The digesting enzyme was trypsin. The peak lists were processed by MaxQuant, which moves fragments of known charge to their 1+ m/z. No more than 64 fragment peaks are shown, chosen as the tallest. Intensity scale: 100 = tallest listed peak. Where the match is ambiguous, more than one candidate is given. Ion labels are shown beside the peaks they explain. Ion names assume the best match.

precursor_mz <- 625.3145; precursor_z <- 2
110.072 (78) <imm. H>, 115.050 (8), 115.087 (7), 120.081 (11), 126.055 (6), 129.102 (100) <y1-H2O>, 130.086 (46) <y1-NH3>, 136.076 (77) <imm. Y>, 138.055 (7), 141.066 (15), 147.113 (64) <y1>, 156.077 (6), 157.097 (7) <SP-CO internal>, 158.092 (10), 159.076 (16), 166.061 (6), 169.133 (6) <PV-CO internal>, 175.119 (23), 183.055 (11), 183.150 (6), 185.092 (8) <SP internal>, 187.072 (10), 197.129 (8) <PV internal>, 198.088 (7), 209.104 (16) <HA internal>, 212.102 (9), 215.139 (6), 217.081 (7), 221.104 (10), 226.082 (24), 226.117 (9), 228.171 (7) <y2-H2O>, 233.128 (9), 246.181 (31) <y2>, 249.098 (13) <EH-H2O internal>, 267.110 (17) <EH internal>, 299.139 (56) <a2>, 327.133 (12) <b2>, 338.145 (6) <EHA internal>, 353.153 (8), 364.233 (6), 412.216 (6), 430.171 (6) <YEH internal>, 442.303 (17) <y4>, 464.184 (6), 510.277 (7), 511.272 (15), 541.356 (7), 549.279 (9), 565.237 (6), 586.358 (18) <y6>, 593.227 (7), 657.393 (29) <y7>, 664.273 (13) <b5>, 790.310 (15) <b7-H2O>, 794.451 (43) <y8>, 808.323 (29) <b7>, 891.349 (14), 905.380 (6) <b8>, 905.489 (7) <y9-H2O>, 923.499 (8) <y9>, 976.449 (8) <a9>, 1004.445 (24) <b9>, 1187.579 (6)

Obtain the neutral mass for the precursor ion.
Mass (neutral) 1248.614 Da, computed as (m/z − 1.00728) × 2.

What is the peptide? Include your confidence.
YYEHAGSPVVK
Assignment confidence: 0.99

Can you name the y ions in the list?
y1, y2, y4, y6, y7, y8 and y9.

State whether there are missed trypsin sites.
It has none.

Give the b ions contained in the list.
b2, b5, b7, b8 and b9.